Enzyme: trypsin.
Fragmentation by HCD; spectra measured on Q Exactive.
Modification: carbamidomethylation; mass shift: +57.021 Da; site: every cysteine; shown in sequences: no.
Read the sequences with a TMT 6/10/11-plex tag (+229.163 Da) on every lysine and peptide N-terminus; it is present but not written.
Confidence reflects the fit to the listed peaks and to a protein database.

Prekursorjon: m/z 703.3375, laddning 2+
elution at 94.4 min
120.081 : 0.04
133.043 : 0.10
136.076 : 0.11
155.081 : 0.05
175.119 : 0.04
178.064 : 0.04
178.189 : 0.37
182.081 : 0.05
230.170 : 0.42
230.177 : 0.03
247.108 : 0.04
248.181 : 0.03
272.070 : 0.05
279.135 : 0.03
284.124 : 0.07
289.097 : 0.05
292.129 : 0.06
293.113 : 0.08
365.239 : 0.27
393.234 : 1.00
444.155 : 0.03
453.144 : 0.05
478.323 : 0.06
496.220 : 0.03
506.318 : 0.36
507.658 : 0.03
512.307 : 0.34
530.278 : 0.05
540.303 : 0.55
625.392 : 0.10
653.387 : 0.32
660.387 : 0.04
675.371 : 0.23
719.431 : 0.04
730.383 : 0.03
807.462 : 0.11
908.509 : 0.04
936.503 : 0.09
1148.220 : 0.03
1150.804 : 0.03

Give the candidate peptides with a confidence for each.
{"YLFPGECQY": "near certain"}

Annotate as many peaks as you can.
182.081 y1 | 393.234 b1 | 506.318 b2 | 653.387 b3 | 807.462 b5 | 936.503 b6 | 292.129 y2-H2O | 293.113 y2-NH3 | 453.144 y3-NH3 | 365.239 a1 | 478.323 a2 | 625.392 a3 | 908.509 a6 | 155.081 internal-PG | 284.124 internal-PGE | 289.097 internal-CQ | 444.155 internal-PGEC | 120.081 Imm-F | 133.043 Imm-C(cam) | 136.076 Imm-Y | 230.170 whole tag

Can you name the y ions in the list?
y1.